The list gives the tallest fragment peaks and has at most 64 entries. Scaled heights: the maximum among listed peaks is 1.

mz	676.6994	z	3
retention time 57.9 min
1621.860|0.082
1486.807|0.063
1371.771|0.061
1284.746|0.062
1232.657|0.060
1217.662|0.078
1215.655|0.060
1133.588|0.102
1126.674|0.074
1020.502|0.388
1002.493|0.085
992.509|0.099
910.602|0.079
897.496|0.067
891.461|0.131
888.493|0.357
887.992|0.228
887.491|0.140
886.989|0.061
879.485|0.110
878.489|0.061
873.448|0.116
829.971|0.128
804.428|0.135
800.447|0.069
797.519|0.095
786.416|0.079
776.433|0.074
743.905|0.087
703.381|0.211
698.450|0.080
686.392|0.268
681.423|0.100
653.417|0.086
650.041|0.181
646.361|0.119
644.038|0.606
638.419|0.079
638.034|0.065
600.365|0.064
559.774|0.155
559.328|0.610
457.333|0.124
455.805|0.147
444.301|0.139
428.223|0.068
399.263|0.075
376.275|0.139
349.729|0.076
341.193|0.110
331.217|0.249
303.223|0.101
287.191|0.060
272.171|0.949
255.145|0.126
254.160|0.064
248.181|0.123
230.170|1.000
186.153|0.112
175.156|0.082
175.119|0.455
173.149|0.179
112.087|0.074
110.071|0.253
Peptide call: [+229.1629]-TLDSGTSEIVK[+229.1629]S[+79.9663]PR
Probability correct: 99%
Formula: C78[13C]8H149N20[15N]2O31P
Share of listed intensity explained: 72%
Bond coverage: 12 of 13
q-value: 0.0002
From protein: ESF1 homolog (ESF1, Q9H501)
Protein positions: 187-200
Stretches of unproven order: K11-S12
Assignments: 112.09 is imm R-NH3 | 175.12 is y1 | 230.17 is tag ion | 254.16 is y2-H2O | 255.15 is y2-NH3 | 272.17 is y2 | 303.22 is a1 | 331.22 is b1 | 341.19 is y3-H3PO4 | 349.73 is y4-H3PO4²⁺ | 399.26 is y5-H3PO4²⁺ | 444.30 is b2 | 455.81 is y6-H3PO4²⁺ | 457.33 is int. VK[+229.1629] | 559.33 is b3 | 644.04 is p-H3PO4³⁺ | 646.36 is b4 | 686.39 is y11-H3PO4²⁺ | 698.45 is y4-H3PO4 | 703.38 is b5 | 743.91 is y12-H3PO4²⁺ | 776.43 is a6 | 786.42 is b6-H2O | 797.52 is y5-H3PO4 | 800.45 is y13-H3PO4²⁺ | 804.43 is b6 | 829.97 is b12-H3PO4²⁺ | 873.45 is b7-H2O | 878.49 is b13-H3PO4²⁺ | 891.46 is b7 | 910.60 is y6-H3PO4 | 992.51 is a8 | 1002.49 is b8-H2O | 1020.50 is b8 | 1126.67 is y8-H3PO4 | 1133.59 is b9 | 1232.66 is b10 | 1284.75 is y10-H3PO4 | 1371.77 is y11-H3PO4 | 1486.81 is y12-H3PO4

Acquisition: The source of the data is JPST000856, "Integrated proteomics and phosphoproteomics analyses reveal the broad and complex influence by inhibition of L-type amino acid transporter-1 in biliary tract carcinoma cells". Species: Homo sapiens. Conditions of this sample: strain: HuCCT1; material: biliary tract cancer cells; extract: IMAC phosphopeptide enrichment. Enzymatic digestion was performed using trypsin. MS instrument: Q Exactive.